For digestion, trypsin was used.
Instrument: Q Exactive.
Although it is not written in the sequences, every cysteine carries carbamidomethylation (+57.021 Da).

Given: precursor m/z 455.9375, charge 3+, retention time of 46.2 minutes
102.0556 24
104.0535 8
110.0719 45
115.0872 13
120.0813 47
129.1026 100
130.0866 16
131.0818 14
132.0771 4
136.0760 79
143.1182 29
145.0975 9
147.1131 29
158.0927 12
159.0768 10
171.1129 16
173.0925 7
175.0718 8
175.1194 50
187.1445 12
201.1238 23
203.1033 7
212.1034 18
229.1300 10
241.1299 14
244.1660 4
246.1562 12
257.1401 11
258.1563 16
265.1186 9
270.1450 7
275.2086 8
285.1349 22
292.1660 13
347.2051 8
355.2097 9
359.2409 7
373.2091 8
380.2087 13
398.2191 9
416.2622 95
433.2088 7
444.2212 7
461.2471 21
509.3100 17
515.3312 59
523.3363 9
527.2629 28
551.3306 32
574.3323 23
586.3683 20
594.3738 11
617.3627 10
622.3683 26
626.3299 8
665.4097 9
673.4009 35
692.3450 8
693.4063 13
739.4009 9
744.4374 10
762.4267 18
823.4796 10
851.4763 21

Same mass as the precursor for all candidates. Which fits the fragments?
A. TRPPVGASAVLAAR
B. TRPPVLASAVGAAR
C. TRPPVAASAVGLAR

Choose C, TRPPVAASAVGLAR. Looking at matched b and y ions, we get 5 for A, 5 for B and 15 for C.

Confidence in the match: confident, 99%
Peaks accounted for: 416.2622: y4, 515.3312: y5, 175.1194: y1, 673.4009: y7, 551.3306: b5, 622.3683: b6, 851.4763: b9, 586.3683: y6, 762.4267: b8-H2O, 258.1563: b2, 241.1299: b2-NH3, 693.4063: b7, 158.0927: y1-NH3, 246.1562: y2, 594.3738: a6, 823.4796: a9, 229.1300: y2-NH3, 744.4374: y8, 665.4097: a7, 355.2097: b3, 523.3363: a5, 347.2051: b7++, 359.2409: y3